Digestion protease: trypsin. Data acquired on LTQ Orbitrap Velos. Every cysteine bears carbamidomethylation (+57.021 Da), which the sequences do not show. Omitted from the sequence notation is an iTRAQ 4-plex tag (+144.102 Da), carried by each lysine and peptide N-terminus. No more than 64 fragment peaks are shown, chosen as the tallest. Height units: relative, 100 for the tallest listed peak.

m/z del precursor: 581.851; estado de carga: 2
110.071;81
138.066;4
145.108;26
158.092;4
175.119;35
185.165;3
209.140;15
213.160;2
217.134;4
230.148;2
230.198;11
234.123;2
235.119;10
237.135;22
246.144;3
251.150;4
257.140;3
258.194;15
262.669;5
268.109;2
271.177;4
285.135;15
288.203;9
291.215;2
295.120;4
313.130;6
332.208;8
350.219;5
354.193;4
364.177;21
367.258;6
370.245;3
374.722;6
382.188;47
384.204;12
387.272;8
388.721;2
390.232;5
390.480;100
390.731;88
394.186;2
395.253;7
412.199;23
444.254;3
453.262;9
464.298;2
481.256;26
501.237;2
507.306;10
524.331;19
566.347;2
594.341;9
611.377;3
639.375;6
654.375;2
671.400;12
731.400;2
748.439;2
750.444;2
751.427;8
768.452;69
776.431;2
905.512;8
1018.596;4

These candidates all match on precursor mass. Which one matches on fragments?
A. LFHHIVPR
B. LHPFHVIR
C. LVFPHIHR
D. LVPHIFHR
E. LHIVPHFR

Answer: B (LHPFHVIR).

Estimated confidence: confident
Marked peaks:
175.12  y1
288.20  y2
387.27  y3
524.33  y4
262.67  y4++
671.40  y5
768.45  y6
905.51  y7
453.26  y7++
258.19  b1
395.25  b2
639.38  b4
776.43  b5
388.72  b5++
158.09  y1-NH3
271.18  y2-NH3
370.25  y3-NH3
507.31  y4-NH3
654.38  y5-NH3
751.43  y6-NH3
230.20  a1
367.26  a2
611.38  a4
748.44  a5
350.22  int HVI
382.19  int HPF
384.20  int FHV
481.26  int PFHV
594.34  int PFHVI
110.07  immonium H
145.11  intact tag